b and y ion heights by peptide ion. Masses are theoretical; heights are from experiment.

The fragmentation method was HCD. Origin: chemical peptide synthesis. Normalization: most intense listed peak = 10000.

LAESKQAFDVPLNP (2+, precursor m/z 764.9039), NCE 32
• mz 116.07 | height 4292 | assignment y1
• mz 185.13 | height 1783 | assignment b2
• mz 230.11 | height 5474 | assignment y2
• mz 314.17 | height 698 | assignment b3
• mz 343.20 | height 576 | assignment y3
• mz 401.20 | height 471 | assignment b4
• mz 440.25 | height 7085 | assignment y4
• mz 495.75 | height 1625 | assignment b9^2
• mz 529.30 | height 975 | assignment b5
• mz 539.32 | height 539 | assignment y5
• mz 545.28 | height 855 | assignment b10^2
• mz 593.81 | height 598 | assignment b11^2
• mz 650.35 | height 143 | assignment b12^2
• mz 657.36 | height 1869 | assignment b6
• mz 707.37 | height 121 | assignment b13^2
• mz 728.39 | height 1710 | assignment b7
• mz 872.45 | height 373 | assignment y8
• mz 875.46 | height 1949 | assignment b8
• mz 990.49 | height 4236 | assignment b9
• mz 1089.56 | height 10000 | assignment b10
• mz 1186.61 | height 131 | assignment b11
• mz 1299.69 | height 948 | assignment b12
• mz 1413.74 | height 201 | assignment b13

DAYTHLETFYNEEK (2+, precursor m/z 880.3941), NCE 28
• mz 147.11 | height 2776 | assignment y1
• mz 187.07 | height 712 | assignment b2
• mz 276.16 | height 4023 | assignment y2
• mz 350.13 | height 2673 | assignment b3
• mz 405.20 | height 1482 | assignment y3
• mz 451.18 | height 1892 | assignment b4
• mz 519.24 | height 3083 | assignment y4
• mz 588.24 | height 4919 | assignment b5
• mz 621.28 | height 315 | assignment b10^2
• mz 655.31 | height 10000 | assignment y10^2
• mz 678.30 | height 151 | assignment b11^2
• mz 682.30 | height 2544 | assignment y5
• mz 701.33 | height 5029 | assignment b6
• mz 705.83 | height 6611 | assignment y11^2
• mz 742.82 | height 837 | assignment b12^2
• mz 787.36 | height 4541 | assignment y12^2
• mz 807.34 | height 155 | assignment b13^2
• mz 822.88 | height 3774 | assignment y13^2
• mz 829.37 | height 2515 | assignment y6
• mz 830.37 | height 4326 | assignment b7
• mz 930.42 | height 4333 | assignment y7
• mz 931.42 | height 3147 | assignment b8
• mz 1059.46 | height 7212 | assignment y8
• mz 1078.48 | height 1677 | assignment b9
• mz 1172.55 | height 6807 | assignment y9
• mz 1241.55 | height 1411 | assignment b10
• mz 1309.61 | height 3032 | assignment y10
• mz 1355.59 | height 596 | assignment b11
• mz 1410.65 | height 1088 | assignment y11
• mz 1484.63 | height 591 | assignment b12

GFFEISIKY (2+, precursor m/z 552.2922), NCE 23
• mz 182.08 | height 4758 | assignment y1
• mz 205.10 | height 3862 | assignment b2
• mz 310.18 | height 3884 | assignment y2
• mz 352.17 | height 2157 | assignment b3
• mz 423.26 | height 944 | assignment y3
• mz 450.25 | height 6719 | assignment y7^2
• mz 461.76 | height 1293 | assignment b8^2
• mz 481.21 | height 2830 | assignment b4
• mz 510.29 | height 4590 | assignment y4
• mz 523.78 | height 404 | assignment y8^2
• mz 594.29 | height 2373 | assignment b5
• mz 623.38 | height 4412 | assignment y5
• mz 681.32 | height 1169 | assignment b6
• mz 752.42 | height 5337 | assignment y6
• mz 794.41 | height 1708 | assignment b7
• mz 899.49 | height 10000 | assignment y7
• mz 922.50 | height 930 | assignment b8

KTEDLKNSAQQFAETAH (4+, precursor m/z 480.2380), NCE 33
• mz 156.08 | height 10000 | assignment y1
• mz 164.58 | height 27 | assignment y3^2
• mz 227.11 | height 2102 | assignment y2
• mz 230.15 | height 269 | assignment b2
• mz 264.62 | height 148 | assignment y5^2
• mz 306.16 | height 24 | assignment b8^3
• mz 328.16 | height 1938 | assignment y3
• mz 329.84 | height 45 | assignment b9^3
• mz 338.16 | height 173 | assignment y6^2
• mz 359.19 | height 363 | assignment b3
• mz 372.53 | height 61 | assignment b10^3
• mz 415.22 | height 227 | assignment b7^2
• mz 457.20 | height 1986 | assignment y4
• mz 458.74 | height 1014 | assignment b8^2
• mz 464.24 | height 57 | assignment b12^3
• mz 474.22 | height 927 | assignment b4
• mz 482.24 | height 218 | assignment y13^3
• mz 494.26 | height 1349 | assignment b9^2
• mz 528.24 | height 3308 | assignment y5
• mz 558.29 | height 1069 | assignment b10^2
• mz 587.30 | height 1209 | assignment b5
• mz 597.28 | height 57 | assignment y16^3
• mz 622.32 | height 523 | assignment b11^2
• mz 675.31 | height 1048 | assignment y6
• mz 695.85 | height 46 | assignment b12^2
• mz 715.40 | height 343 | assignment b6
• mz 803.37 | height 79 | assignment y7
• mz 829.44 | height 93 | assignment b7
• mz 846.42 | height 134 | assignment b15^2
• mz 916.47 | height 45 | assignment b8
• mz 987.51 | height 147 | assignment b9
• mz 1115.57 | height 67 | assignment b10

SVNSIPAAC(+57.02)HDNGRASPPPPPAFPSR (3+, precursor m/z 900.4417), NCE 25
• mz 175.12 | height 33 | assignment y1
• mz 187.11 | height 332 | assignment b2
• mz 301.15 | height 473 | assignment b3
• mz 359.20 | height 34 | assignment y3
• mz 388.18 | height 1509 | assignment b4
• mz 434.74 | height 97 | assignment y8^2
• mz 483.26 | height 1818 | assignment y9^2
• mz 501.27 | height 508 | assignment b5
• mz 531.79 | height 701 | assignment y10^2
• mz 674.36 | height 28 | assignment y6
• mz 717.39 | height 49 | assignment y14^2
• mz 740.34 | height 48 | assignment b14^2
• mz 774.41 | height 344 | assignment y15^2
• mz 775.86 | height 37 | assignment b15^2
• mz 819.38 | height 180 | assignment b16^2
• mz 831.92 | height 126 | assignment y16^2
• mz 867.90 | height 35 | assignment b17^2
• mz 868.47 | height 113 | assignment y8
• mz 900.45 | height 7686 | assignment y17^2
• mz 916.43 | height 45 | assignment b18^2
• mz 965.52 | height 132 | assignment y9
• mz 980.47 | height 300 | assignment y18^2
• mz 1015.98 | height 195 | assignment y19^2
• mz 1051.50 | height 236 | assignment y20^2
• mz 1062.57 | height 196 | assignment y10
• mz 1100.03 | height 10000 | assignment y21^2
• mz 1149.61 | height 36 | assignment y11
• mz 1152.51 | height 70 | assignment b11
• mz 1156.57 | height 191 | assignment y22^2
• mz 1200.09 | height 223 | assignment y23^2
• mz 1257.11 | height 225 | assignment y24^2
• mz 1637.74 | height 64 | assignment b16

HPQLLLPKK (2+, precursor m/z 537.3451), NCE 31
• mz 147.11 | height 5645 | assignment y1
• mz 235.12 | height 4919 | assignment b2
• mz 275.21 | height 1107 | assignment y2
• mz 363.18 | height 348 | assignment b3
• mz 372.26 | height 6201 | assignment y3
• mz 464.29 | height 356 | assignment b8^2
• mz 468.82 | height 10000 | assignment y8^2
• mz 476.26 | height 443 | assignment b4
• mz 485.34 | height 884 | assignment y4
• mz 589.35 | height 1829 | assignment b5
• mz 598.43 | height 712 | assignment y5
• mz 702.43 | height 7349 | assignment b6
• mz 711.51 | height 1898 | assignment y6
• mz 839.57 | height 1948 | assignment y7
• mz 927.58 | height 901 | assignment b8
• mz 936.62 | height 6064 | assignment y8

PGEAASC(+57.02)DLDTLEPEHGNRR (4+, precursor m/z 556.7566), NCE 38
• mz 155.08 | height 2979 | assignment b2
• mz 175.12 | height 3835 | assignment y1
• mz 284.12 | height 3726 | assignment b3
• mz 320.18 | height 2494 | assignment y5^2
• mz 355.16 | height 3804 | assignment b4
• mz 426.20 | height 3372 | assignment b5
• mz 433.22 | height 10000 | assignment y7^2
• mz 497.74 | height 2861 | assignment y8^2
• mz 513.23 | height 921 | assignment b6
• mz 554.29 | height 3459 | assignment y9^2
• mz 604.81 | height 8242 | assignment y10^2
• mz 639.34 | height 828 | assignment y5
• mz 662.32 | height 9189 | assignment y11^2
• mz 718.87 | height 1930 | assignment y12^2
• mz 776.38 | height 1571 | assignment y13^2
• mz 788.29 | height 4226 | assignment b8
• mz 865.44 | height 565 | assignment y7

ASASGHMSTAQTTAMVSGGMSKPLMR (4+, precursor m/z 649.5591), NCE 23
• mz 159.08 | height 2260 | assignment b2
• mz 175.12 | height 1052 | assignment y1
• mz 326.17 | height 1234 | assignment y9^3
• mz 488.76 | height 2800 | assignment y9^2
• mz 489.25 | height 1676 | assignment y14^3
• mz 515.22 | height 2007 | assignment b11^2
• mz 516.30 | height 1633 | assignment y4
• mz 532.27 | height 3979 | assignment y10^2
• mz 565.75 | height 1792 | assignment b12^2
• mz 581.81 | height 4854 | assignment y11^2
• mz 589.30 | height 925 | assignment y17^3
• mz 647.33 | height 10000 | assignment y12^2
• mz 682.85 | height 9512 | assignment y13^2
• mz 733.37 | height 7266 | assignment y14^2
• mz 760.36 | height 1707 | assignment y22^3
• mz 783.89 | height 8174 | assignment y15^2
• mz 789.37 | height 2947 | assignment y23^3
• mz 807.71 | height 1808 | assignment b25^3
• mz 813.05 | height 1838 | assignment y24^3
• mz 842.06 | height 669 | assignment y25^3
• mz 847.92 | height 1882 | assignment y16^2
• mz 901.38 | height 2456 | assignment b10
• mz 1029.44 | height 1128 | assignment b11
• mz 1063.54 | height 1949 | assignment y10

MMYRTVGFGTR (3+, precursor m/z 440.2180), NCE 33
• mz 175.12 | height 1073 | assignment y1
• mz 240.63 | height 60 | assignment y4^2
• mz 263.09 | height 226 | assignment b2
• mz 276.17 | height 117 | assignment y2
• mz 291.63 | height 42 | assignment b4^2
• mz 333.19 | height 1134 | assignment y3
• mz 342.15 | height 33 | assignment b5^2
• mz 447.25 | height 515 | assignment y8^2
• mz 480.26 | height 502 | assignment y4
• mz 528.78 | height 8149 | assignment y9^2
• mz 537.28 | height 2532 | assignment y5
• mz 582.25 | height 222 | assignment b4
• mz 594.30 | height 10000 | assignment y10^2
• mz 636.35 | height 516 | assignment y6
• mz 683.30 | height 288 | assignment b5
• mz 737.39 | height 1109 | assignment y7
• mz 782.37 | height 87 | assignment b6
• mz 839.39 | height 236 | assignment b7

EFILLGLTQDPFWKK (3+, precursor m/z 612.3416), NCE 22
• mz 147.11 | height 77 | assignment y1
• mz 275.21 | height 55 | assignment y2
• mz 277.12 | height 759 | assignment b2
• mz 353.21 | height 187 | assignment y5^2
• mz 390.20 | height 291 | assignment b3
• mz 410.72 | height 36 | assignment y6^2
• mz 474.75 | height 67 | assignment y7^2
• mz 503.29 | height 141 | assignment b4
• mz 525.27 | height 512 | assignment y8^2
• mz 581.82 | height 368 | assignment y9^2
• mz 610.33 | height 10000 | assignment y10^2
• mz 616.37 | height 87 | assignment b5
• mz 666.87 | height 6411 | assignment y11^2
• mz 705.41 | height 426 | assignment y5
• mz 723.41 | height 6030 | assignment y12^2
• mz 779.95 | height 2798 | assignment y13^2
• mz 820.44 | height 46 | assignment y6
• mz 853.49 | height 86 | assignment y14^2
• mz 948.49 | height 38 | assignment y7
• mz 1049.54 | height 66 | assignment y8

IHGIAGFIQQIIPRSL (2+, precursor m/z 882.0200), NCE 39
• mz 110.07 | height 5239 | assignment imm(H)
• mz 132.10 | height 130 | assignment y1
• mz 251.15 | height 8760 | assignment b2
• mz 308.17 | height 10000 | assignment b3
• mz 375.24 | height 169 | assignment y3
• mz 421.26 | height 717 | assignment b4
• mz 472.29 | height 3982 | assignment y4
• mz 492.29 | height 414 | assignment b5
• mz 549.31 | height 275 | assignment b6
• mz 585.37 | height 1426 | assignment y5
• mz 696.38 | height 764 | assignment b7
• mz 698.46 | height 732 | assignment y6
• mz 809.47 | height 478 | assignment b8
• mz 825.48 | height 293 | assignment y15^2
• mz 826.51 | height 793 | assignment y7
• mz 937.53 | height 354 | assignment b9
• mz 954.57 | height 1573 | assignment y8
• mz 1065.58 | height 288 | assignment b10
• mz 1067.66 | height 1426 | assignment y9
• mz 1178.67 | height 208 | assignment b11
• mz 1214.73 | height 707 | assignment y10
• mz 1271.75 | height 2593 | assignment y11
• mz 1342.78 | height 3516 | assignment y12
• mz 1455.87 | height 1106 | assignment y13
• mz 1512.89 | height 5728 | assignment y14

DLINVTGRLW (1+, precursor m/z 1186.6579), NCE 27
• mz 229.12 | height 175 | assignment b2
• mz 342.20 | height 245 | assignment b3
• mz 456.25 | height 735 | assignment b4
• mz 531.30 | height 302 | assignment y4
• mz 555.31 | height 899 | assignment b5
• mz 632.35 | height 284 | assignment y5
• mz 656.36 | height 427 | assignment b6
• mz 731.42 | height 370 | assignment y6
• mz 845.46 | height 215 | assignment y7
• mz 869.48 | height 2791 | assignment b8
• mz 982.57 | height 2362 | assignment b9
• mz 1071.63 | height 10000 | assignment y9